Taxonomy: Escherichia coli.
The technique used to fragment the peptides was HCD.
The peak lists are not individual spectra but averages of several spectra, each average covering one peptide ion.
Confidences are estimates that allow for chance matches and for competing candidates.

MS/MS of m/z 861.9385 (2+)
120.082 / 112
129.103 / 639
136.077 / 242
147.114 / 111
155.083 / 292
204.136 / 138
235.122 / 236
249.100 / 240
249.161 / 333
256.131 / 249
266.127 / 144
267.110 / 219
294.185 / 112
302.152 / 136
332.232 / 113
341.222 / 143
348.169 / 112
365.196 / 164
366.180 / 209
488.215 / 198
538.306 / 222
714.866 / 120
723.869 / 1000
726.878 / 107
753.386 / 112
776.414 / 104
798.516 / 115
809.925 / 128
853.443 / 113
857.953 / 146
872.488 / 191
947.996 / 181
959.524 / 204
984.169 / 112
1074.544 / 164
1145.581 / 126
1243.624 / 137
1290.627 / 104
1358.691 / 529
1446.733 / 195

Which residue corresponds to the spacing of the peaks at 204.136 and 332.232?
That is a gap of 128.096, so it matches lysine (K) (residue mass 128.095).

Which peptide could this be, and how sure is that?
YIPGFADSPNDTIKGK, probability 99%

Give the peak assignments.
723.869 (y14++), 129.103 (y1-H2O), 249.161 (a2), 136.077 (imm(Y)), 959.524 (y9), 488.215 (internal PGFAD), 1446.733 (y14), 872.488 (y8), 1074.544 (y10), 204.136 (y2), 302.152 (internal PGF), 1145.581 (y11), 714.866 (y14-H2O++), 332.232 (y3), 120.082 (imm(F)), 147.114 (y1)

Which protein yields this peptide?
Putative D-alanyl-D-alanine carboxypeptidase (yfeW, P77619), residues 131 to 146.

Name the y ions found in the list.
y1, y2, y3, y8, y9, y10, y11 and y14.

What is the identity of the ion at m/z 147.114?
m/z 147.114 is due to y1, that is, the last residue (K), charge 1+.